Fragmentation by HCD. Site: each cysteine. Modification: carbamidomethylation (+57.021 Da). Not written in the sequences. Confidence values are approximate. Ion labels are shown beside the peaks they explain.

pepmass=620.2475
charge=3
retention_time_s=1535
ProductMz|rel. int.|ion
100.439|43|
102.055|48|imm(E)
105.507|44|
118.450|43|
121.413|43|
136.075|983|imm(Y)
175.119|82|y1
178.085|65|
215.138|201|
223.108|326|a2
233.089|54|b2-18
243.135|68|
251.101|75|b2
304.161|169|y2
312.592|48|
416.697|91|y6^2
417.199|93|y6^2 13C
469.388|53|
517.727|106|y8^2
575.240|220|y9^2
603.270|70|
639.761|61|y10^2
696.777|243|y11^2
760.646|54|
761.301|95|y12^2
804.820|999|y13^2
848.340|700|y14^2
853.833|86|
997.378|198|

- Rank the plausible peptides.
  YSSENEDSDQDREER, 99%

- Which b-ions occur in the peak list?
  b2.